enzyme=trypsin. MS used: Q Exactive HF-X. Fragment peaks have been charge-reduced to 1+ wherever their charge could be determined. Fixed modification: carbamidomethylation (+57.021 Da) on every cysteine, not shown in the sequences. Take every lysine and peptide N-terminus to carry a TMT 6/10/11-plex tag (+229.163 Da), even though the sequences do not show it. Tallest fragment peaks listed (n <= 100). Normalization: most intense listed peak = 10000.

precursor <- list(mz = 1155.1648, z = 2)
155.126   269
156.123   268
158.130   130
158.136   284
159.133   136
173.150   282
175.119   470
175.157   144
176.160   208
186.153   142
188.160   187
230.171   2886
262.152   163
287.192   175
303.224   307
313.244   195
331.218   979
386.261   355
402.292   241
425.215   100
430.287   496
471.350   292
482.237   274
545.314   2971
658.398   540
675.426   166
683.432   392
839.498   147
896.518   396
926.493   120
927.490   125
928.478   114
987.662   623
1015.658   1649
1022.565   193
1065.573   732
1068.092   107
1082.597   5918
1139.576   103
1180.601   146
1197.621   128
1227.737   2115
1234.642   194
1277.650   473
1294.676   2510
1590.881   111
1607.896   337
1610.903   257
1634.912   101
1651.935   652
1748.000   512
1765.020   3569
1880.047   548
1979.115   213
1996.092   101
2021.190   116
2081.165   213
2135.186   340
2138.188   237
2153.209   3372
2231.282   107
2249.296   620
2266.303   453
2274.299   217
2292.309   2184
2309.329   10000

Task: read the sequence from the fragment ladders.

Precursor record: m/z 1155.1648 | charge 2+ | neutral mass 2308.315 Da.

From the C-terminus, the y series, with water plus one proton (19.018) as its origin:
y1 175.119: +156.101 = R
y2 262.152: +87.033 = S
y3 425.215: +163.063 = Y
y4 482.237: +57.022 = G
y5 839.498: +357.261 = K(+229.16)
y6 896.518: +57.020 = G
y7 1082.597: +186.079 = W
y8 1197.621: +115.024 = D
y9 1294.676: +97.055 = P
y10 1651.935: +357.259 = K(+229.16)
y11 1765.020: +113.085 = L/I
y12 1880.047: +115.027 = D
y13 1979.115: +99.068 = V
What remains between the final y ion and the whole peptide (MH+)? 330.21 = T with the terminal +229.16

b ions, from the N-terminus, starting at a proton (1.007):
b1 331.218: +330.211 = T with the terminal +229.16
b2 430.287: +99.069 = V
b3 545.314: +115.027 = D
b4 658.398: +113.084 = L/I
b5 1015.658: +357.260 = K(+229.16)
b7 1227.737: +212.079 = a gap consistent with D + P

Peptide match TVDLKPDWGKGYSR; calc. mass 2308.315 Da. The masses do not tell L from I, so that choice is not read from the ladders.

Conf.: high, 99%
Explained peaks: {"y1": 175.119, "tag ion": 230.171, "y2": 262.152, "a1": 303.224, "b1": 331.218, "a2": 402.292, "y3": 425.215, "b2": 430.287, "LK internal": 471.350, "y4": 482.237, "b3": 545.314, "b4": 658.398, "DLKP internal": 683.432, "y5": 839.498, "y6": 896.518, "a5": 987.662, "b5": 1015.658, "y7-NH3": 1065.573, "y7": 1082.597, "y8-NH3": 1180.601, "y8": 1197.621, "b7": 1227.737, "y9-NH3": 1277.650, "y9": 1294.676, "y10-NH3": 1634.912, "y10": 1651.935, "y11-NH3": 1748.000, "y11": 1765.020, "y12": 1880.047, "y13": 1979.115, "precursor": 2309.329}